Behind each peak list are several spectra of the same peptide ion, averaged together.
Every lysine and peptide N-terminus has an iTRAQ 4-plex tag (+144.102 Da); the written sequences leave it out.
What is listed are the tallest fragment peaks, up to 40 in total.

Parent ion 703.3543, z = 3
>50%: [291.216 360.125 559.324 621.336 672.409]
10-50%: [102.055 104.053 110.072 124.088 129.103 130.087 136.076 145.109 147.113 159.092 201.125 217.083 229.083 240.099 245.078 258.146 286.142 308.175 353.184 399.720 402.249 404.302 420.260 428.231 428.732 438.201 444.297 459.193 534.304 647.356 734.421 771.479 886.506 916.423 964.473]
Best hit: VSIDLVDEEDDISNEK
Probability correct: 99%
Molecular formula: C83[13C]6H146N20[15N]2O36
Share of listed intensity explained: 53%
Bonds covered: 11 of 15
Order not fixed by the main ion series: V1-I3
Fragment assignments: imm(E) at 102.055 | intact tag at 145.109 | internal-SI at 201.125 | internal-DE-28 at 217.083 | internal-DE at 245.078 | y1 at 291.216 | y2-18 at 402.249 | y2 at 420.260 | b3 at 444.297 | y3 at 534.304 | b4 at 559.324 | y4 at 621.336 | b5 at 672.409 | y5 at 734.421 | b6 at 771.479 | b7 at 886.506 | y7 at 964.473

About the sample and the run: The sample was taken from Plasmodium falciparum. For these spectra the fragmentation method was HCD.